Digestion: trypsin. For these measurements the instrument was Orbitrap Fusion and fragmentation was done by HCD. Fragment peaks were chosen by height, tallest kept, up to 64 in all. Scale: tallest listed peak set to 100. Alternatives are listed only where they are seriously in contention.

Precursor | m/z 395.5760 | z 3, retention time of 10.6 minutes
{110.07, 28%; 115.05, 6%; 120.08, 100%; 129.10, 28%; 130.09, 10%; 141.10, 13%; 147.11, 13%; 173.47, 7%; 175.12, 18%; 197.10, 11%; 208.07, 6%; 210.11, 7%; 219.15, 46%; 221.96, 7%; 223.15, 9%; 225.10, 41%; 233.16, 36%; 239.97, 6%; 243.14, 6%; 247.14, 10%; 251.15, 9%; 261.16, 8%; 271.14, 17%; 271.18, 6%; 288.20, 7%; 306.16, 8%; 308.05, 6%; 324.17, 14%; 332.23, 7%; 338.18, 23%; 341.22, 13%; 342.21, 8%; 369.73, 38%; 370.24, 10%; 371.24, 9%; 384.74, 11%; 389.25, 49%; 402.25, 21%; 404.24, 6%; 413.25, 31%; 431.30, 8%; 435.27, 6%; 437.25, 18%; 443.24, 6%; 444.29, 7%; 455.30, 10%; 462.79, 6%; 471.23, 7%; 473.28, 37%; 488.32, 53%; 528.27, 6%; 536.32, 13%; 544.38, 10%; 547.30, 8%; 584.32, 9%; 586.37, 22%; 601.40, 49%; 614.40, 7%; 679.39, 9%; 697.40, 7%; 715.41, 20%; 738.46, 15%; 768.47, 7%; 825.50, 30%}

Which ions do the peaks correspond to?
147.11: y1; 389.25: y2; 488.32: y3; 601.40: y4; 738.46: y5; 369.73: y5 2+; 825.50: y6; 413.25: y6 2+; 462.79: y7 2+; 536.32: y8 2+; 261.16: b2; 584.32: b5; 697.40: b6; 129.10: y1-H2O; 130.09: y1-NH3; 371.24: y2-H2O; 404.24: y6-H2O 2+; 342.21: b3-H2O; 679.39: b6-H2O; 233.16: a2; 332.23: a3; 197.10: internal SH-CO; 219.15: internal FV-CO; 223.15: internal HI-CO; 225.10: internal SH; 247.14: internal FV; 251.15: internal HI; 306.16: internal VSH-H2O; 324.17: internal VSH; 338.18: internal SHI; 437.25: internal VSHI; 455.30: internal IVK(gg); 471.23: internal FVSH; 110.07: immonium H; 120.08: immonium F

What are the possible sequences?
- LFVSHIVK(gg)K | 99%

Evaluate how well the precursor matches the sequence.
Calc. m/z 395.5765, error -1.3 ppm.

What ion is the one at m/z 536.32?
The identity of the m/z 536.32 peak is y8 2+: the last 8 residues (FVSHIVKK), charge 2+.

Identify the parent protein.
Cytochrome P450 2J5 (Cyp2j5, O54749), residues 256 to 264.